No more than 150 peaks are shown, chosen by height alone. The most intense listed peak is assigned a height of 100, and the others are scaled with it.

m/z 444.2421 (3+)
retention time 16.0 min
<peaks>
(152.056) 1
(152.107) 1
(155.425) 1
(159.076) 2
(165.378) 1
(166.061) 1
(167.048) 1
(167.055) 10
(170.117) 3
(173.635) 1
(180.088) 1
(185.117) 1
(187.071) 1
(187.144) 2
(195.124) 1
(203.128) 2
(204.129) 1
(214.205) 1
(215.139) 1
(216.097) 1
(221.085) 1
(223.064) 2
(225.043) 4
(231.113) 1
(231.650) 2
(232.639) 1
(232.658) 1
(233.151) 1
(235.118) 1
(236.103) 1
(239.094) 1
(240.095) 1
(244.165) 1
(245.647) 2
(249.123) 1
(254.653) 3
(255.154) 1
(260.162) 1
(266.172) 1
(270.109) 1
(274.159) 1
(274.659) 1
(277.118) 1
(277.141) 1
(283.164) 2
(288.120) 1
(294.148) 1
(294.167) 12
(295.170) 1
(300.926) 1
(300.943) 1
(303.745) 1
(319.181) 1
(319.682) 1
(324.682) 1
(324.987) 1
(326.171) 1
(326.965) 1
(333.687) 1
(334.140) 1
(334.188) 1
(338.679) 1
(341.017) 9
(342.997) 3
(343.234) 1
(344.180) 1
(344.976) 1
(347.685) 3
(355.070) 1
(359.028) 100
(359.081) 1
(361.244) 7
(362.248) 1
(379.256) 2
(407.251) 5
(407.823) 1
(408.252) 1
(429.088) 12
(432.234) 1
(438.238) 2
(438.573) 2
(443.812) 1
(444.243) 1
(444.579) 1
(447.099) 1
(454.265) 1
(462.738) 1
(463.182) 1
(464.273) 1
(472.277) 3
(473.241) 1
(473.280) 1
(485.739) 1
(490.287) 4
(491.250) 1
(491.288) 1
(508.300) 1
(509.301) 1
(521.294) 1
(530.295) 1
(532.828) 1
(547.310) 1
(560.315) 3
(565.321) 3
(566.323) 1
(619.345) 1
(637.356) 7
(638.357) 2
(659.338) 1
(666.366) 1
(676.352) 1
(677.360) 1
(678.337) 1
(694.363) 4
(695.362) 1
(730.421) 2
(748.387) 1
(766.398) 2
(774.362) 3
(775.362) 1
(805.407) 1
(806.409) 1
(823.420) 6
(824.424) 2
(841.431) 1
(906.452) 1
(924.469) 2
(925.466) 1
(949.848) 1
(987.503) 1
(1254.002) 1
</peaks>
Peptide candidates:
* RHLTGEFEK(hib)K: fairly high
Molecular formula: C59H95N17O18; Monoisotopic mass: 1329.7041 Da; Error: +0.3 ppm; Explained intensity: 35%; Cleavages seen: 7 of 9; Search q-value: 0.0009; Order not fixed by the main ion series: R1-H2, K9-K10
Peak labels: {"195.124": "b3-H2O++", "245.647": "y3++", "254.653": "b4++", "255.154": "b4++ isotope", "266.172": "a2", "270.109": "internal-TGE-H2O", "274.159": "b5-H2O++", "274.659": "b5-H2O++ isotope", "277.141": "b2-NH3", "283.164": "b5++", "288.120": "internal-TGE", "294.167": "b2", "295.170": "b2 isotope", "319.181": "y4++", "319.682": "y4++ isotope", "334.140": "internal-GEF", "338.679": "b6-H2O++", "343.234": "y2-H2O", "347.685": "b6++", "361.244": "y2", "362.248": "y2 isotope", "379.256": "a3", "407.251": "b3", "408.252": "b3 isotope", "438.238": "parent-H2O+++", "438.573": "parent-H2O+++ isotope", "444.243": "parent+++", "444.579": "parent+++ isotope", "462.738": "y7++", "463.182": "internal-GEFE", "472.277": "y3-H2O", "473.241": "internal-FEK(hib)-H2O", "473.280": "y3-H2O isotope", "485.739": "b8++", "490.287": "y3", "491.250": "internal-FEK(hib)", "491.288": "y3 isotope", "508.300": "b4", "509.301": "b4 isotope", "547.310": "b5-H2O", "565.321": "b5", "566.323": "b5 isotope", "619.345": "y4-H2O", "637.356": "y4", "638.357": "y4 isotope", "666.366": "a6", "676.352": "b6-H2O", "677.360": "b6-H2O isotope", "694.363": "b6", "695.362": "b6 isotope", "748.387": "y5-H2O", "766.398": "y5", "805.407": "y6-H2O", "806.409": "y6-H2O isotope", "823.420": "y6", "824.424": "y6 isotope", "841.431": "b7", "906.452": "y7-H2O", "924.469": "y7", "925.466": "y7 isotope"}

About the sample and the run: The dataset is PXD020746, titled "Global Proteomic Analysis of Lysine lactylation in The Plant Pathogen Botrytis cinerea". Sample conditions: organism: Botrytis cinerea; strain: B05.10; material: mycelium; genotype: wild type; medium: YEPD; extract: anti-lactyllysine enriched tryptic peptides. Protein digestion was performed with trypsin. Data were collected with HCD fragmentation on Q Exactive HF.